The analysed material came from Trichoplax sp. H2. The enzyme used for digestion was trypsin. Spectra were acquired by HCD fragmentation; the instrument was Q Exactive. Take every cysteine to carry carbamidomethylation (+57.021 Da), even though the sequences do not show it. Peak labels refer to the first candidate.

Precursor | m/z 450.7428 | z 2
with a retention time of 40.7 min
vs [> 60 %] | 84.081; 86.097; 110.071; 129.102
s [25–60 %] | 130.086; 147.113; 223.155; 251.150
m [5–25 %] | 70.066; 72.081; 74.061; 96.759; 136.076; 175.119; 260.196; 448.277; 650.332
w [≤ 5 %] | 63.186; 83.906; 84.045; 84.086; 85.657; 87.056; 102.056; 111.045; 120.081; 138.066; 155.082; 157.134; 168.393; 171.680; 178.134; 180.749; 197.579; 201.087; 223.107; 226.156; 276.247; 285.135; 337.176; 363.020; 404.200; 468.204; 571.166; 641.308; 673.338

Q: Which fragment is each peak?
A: y1 147.113, y2 260.196, y4 448.277, y6 650.332, b2 251.150, y1-H2O 129.102, y1-NH3 130.086, a2 223.155, T immonium 74.061, K-NH3 immonium 84.081, L/I immonium 86.097, H immonium 110.071

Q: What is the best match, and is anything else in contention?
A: HISDSTLK
Probability: 0.95

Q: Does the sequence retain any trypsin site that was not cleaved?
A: None.

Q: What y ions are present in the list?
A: y1, y2, y4 and y6.

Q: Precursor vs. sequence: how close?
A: The calculated value is m/z 450.7429, and the resulting error is -0.2 ppm.